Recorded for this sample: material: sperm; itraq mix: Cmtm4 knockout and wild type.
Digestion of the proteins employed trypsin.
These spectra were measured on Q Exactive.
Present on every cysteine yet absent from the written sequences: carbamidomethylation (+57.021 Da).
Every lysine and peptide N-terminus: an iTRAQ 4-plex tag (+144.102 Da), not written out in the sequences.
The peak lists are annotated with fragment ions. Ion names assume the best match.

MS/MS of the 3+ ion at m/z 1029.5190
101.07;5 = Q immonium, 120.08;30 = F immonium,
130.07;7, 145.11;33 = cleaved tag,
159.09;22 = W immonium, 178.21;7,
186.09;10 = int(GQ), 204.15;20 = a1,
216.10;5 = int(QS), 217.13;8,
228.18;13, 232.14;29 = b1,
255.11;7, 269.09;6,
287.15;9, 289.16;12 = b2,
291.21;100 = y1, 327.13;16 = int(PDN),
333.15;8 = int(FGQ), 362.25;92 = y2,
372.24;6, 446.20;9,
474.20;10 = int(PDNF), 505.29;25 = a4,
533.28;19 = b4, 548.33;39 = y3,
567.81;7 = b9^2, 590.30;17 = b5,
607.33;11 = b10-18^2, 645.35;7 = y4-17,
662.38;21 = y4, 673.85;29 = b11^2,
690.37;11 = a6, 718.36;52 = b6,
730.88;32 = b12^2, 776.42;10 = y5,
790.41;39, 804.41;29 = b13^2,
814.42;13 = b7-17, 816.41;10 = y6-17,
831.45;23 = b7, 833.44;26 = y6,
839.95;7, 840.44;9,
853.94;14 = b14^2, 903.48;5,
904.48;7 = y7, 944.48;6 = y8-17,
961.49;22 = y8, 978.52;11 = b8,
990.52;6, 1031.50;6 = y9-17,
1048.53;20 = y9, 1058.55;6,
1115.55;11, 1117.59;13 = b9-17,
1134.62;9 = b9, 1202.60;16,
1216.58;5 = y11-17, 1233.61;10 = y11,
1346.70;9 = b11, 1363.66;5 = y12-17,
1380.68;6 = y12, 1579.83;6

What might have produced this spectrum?
- SGPFGQIFRPDNFVFGQSGAGNNWAK: confident

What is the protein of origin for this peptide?
Tubulin beta-4A chain (Tubb4a, Q9D6F9), residues 78 to 103; it is shared, with other genes numbering 4.

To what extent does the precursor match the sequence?
Using the theoretical m/z of 1029.5207, one obtains an error of -1.6 ppm.

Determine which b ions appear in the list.
b1, b2, b4, b5, b6, b7, b8, b9, b11, b12, b13 and b14.